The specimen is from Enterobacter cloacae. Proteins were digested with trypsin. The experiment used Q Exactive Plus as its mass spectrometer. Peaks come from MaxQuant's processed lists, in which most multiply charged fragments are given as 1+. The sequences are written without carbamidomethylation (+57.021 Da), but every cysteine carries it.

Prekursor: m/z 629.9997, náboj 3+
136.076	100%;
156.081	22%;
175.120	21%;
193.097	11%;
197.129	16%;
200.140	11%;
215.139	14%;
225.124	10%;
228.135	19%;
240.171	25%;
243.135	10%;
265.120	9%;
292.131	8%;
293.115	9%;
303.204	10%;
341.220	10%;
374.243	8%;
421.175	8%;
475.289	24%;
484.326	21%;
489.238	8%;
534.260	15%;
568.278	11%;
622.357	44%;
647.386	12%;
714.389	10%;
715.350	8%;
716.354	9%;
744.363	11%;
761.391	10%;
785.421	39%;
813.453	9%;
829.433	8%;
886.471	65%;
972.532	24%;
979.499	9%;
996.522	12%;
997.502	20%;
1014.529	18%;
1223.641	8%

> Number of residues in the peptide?
Number of residues: 17.

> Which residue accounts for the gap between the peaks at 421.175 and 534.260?
They sit 113.085 apart, and that matches leucine or isoleucine (L/I) (residue mass 113.084).

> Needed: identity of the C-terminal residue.
Lysine [K].

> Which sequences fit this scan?
AGYELLNLQTYFTAGVK
Probability: 0.99

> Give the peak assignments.
y3+ (303.204), y4+ (374.243), y5+ (475.289), y6+ (622.357), y7+ (785.421), y8+ (886.471), y9+ (1014.529), b3+ (292.131), b4+ (421.175), b5+ (534.260), b7+ (761.391), y9-H2O+ (996.522), y9-NH3+ (997.502), y11-H2O+ (1223.641), b7-NH3+ (744.363), int LN-CO (200.140), int EL-CO (215.139), int EL-H2O (225.124), int LN (228.135), int EL (243.135), int TY (265.120), int YE (293.115), int LLN (341.220), Y immonium (136.076)

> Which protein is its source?
Ribosome-binding ATPase YchF (ychF, A0A0P8L6A6), residues 273 to 289.